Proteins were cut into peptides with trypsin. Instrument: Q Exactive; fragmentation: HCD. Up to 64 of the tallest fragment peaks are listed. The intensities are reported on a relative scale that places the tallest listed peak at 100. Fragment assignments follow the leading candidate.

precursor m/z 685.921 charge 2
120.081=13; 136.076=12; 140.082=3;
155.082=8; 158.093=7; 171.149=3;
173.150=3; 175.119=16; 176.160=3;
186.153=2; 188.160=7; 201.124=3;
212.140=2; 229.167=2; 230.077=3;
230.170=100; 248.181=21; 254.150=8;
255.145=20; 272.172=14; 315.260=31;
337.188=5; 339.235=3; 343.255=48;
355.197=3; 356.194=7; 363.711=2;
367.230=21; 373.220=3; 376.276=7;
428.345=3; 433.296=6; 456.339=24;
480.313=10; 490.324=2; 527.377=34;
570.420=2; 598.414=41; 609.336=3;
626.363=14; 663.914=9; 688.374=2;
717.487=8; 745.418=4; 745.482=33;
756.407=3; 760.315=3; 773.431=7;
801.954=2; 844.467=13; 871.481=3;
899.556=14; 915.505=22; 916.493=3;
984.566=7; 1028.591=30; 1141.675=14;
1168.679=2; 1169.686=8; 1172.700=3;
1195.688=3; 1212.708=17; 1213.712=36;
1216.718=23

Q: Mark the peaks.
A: 175.12 (y1 +R), 272.17 (y2 +P), 373.22 (y3 +T), 626.36 (y6 +PGV), 773.43 (y7 +F), 844.47 (y8 +A), 915.51 (y9 +A), 1028.59 (y10 +L), 343.26 (b1 +[TMT6plex]-L), 456.34 (b2 +L), 527.38 (b3 +A), 598.41 (b4 +A), 745.48 (b5 +F), 899.56 (b7 +PG), 158.09 (y1-NH3), 255.15 (y2-NH3), 356.19 (y3-NH3), 609.34 (y6-NH3), 756.41 (y7-NH3), 315.26 (a1), 428.35 (a2), 570.42 (a4), 717.49 (a5), 155.08 (PG internal), 201.12 (VT internal), 254.15 (PGV internal), 355.20 (PGVT internal), 120.08 (immonium F), 230.17 (whole tag)

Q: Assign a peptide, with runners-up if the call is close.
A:
- [TMT6plex]-LLAAFPGVTPR (confidence 0.99)

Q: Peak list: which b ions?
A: b1, b2, b3, b4, b5 and b7.